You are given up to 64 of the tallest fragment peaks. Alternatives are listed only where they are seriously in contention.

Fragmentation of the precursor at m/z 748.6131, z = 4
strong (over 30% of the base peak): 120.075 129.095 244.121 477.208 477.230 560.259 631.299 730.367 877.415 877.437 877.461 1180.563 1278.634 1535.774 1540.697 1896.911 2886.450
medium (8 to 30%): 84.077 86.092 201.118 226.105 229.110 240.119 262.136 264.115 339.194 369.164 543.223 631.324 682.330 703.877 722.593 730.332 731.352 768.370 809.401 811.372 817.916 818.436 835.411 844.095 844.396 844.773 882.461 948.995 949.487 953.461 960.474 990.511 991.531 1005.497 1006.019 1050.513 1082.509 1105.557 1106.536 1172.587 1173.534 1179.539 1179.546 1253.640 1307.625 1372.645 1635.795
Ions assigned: 262.136 = y2, 477.230 = y5, 835.411 = y8, 229.110 = b2, 703.877 = b13²⁺, 1535.774 = b14, 768.370 = b14²⁺, 817.916 = b15²⁺, 1896.911 = b17, 948.995 = b17²⁺, 1005.497 = b18²⁺, 244.121 = y2-H2O, 339.194 = b3-H2O, 809.401 = b15-NH3²⁺, 882.461 = b16-H2O²⁺, 201.118 = a2, 949.487 = b17²⁺ isotope
Putative IDs:
- IDKPAAEPDRVVDEVFDLFVAM[Carbamidomethyl]GASDK	0.40
- none of these	0.60

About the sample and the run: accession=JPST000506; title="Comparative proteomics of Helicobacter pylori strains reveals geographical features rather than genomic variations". Experimental condition: organism: Helicobacter pylori. Protease for the digest: trypsin.